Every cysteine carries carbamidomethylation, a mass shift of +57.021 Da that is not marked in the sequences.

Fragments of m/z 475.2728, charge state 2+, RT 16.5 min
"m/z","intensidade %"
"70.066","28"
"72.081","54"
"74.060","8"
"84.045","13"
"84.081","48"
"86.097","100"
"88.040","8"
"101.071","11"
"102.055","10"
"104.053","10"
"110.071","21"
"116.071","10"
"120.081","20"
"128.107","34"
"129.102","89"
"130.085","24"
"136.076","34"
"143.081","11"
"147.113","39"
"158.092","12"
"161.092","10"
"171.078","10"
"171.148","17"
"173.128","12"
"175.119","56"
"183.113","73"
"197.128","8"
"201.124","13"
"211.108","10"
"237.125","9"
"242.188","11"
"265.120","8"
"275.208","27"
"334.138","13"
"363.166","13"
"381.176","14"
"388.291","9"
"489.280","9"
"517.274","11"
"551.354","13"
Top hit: (pyro)-EVSTYIKK, 0.55
Explained peaks:
72.08,immonium V
74.06,immonium T
84.05,a1
84.08,immonium K-NH3
86.10,immonium L/I
102.06,immonium E
129.10,y1-H2O
130.09,y1-NH3
136.08,immonium Y
147.11,y1
183.11,a2
211.11,b2
237.13,internal TY-CO
242.19,internal IK
265.12,internal TY
275.21,y2
381.18,b4-H2O
388.29,y3
551.35,y4

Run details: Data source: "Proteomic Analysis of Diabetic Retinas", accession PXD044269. Organism(s): Mus musculus. The study asks how diabetes changes the retinal proteome and O-glycoproteome in mice. Retinas from streptozotocin-induced diabetic and vehicle-treated control mice were taken 12 weeks after injection and analysed by global GeLC-MS/MS proteomics, with a separate O-glycan enriched workflow. Sample conditions: strain: C57BL/6J; material: retina; extract: global proteome (no glycan enrichment). The peptides come from proteins digested with trypsin. Fragment spectra were generated by HCD and measured on LTQ Orbitrap Velos.